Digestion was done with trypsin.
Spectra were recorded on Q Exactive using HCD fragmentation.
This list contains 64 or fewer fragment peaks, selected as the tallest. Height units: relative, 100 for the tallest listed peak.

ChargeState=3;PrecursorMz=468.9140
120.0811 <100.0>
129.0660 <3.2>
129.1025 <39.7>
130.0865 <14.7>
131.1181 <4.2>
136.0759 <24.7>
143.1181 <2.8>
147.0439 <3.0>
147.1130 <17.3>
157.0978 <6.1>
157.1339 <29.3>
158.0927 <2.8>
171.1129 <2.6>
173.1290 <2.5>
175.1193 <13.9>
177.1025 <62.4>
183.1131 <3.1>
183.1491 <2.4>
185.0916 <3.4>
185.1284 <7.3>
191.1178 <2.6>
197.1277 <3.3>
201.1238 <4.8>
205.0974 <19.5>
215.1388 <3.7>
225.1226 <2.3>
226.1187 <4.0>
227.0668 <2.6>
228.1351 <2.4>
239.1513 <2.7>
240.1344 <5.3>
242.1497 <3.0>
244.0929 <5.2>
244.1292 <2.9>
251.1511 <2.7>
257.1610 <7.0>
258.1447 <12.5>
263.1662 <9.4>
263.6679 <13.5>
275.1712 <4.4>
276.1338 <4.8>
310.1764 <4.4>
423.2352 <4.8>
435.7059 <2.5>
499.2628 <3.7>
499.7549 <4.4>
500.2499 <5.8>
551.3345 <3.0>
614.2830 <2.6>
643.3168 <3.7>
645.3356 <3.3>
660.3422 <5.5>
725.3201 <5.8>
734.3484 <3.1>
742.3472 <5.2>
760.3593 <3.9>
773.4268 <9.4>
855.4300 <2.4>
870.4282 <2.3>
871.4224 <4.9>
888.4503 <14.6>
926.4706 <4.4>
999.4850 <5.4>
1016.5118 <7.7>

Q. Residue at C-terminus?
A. Lysine, written K.

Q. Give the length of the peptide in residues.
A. The peptide has 12 residues.

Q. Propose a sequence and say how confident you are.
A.
#1 GFALQDINRDQK (confidence 99%)

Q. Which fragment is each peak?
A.
y1: 147.1130
y2: 275.1712
y5: 660.3422
y6: 773.4268
y7: 888.4503
y8: 1016.5118
b2: 205.0974
b3: 276.1338
y1-H2O: 129.1025
y1-NH3: 130.0865
y2-H2O: 257.1610
y2-NH3: 258.1447
y5-NH3: 643.3168
y7-NH3: 871.4224
y8-NH3: 999.4850
b5-H2O: 499.2628
b5-NH3: 500.2499
b9-NH3++: 499.7549
a2: 177.1025
internal-AL-CO: 157.1339
internal-AL: 185.1284
internal-IN: 228.1351
internal-LQ: 242.1497
internal-QD: 244.0929
immonium F: 120.0811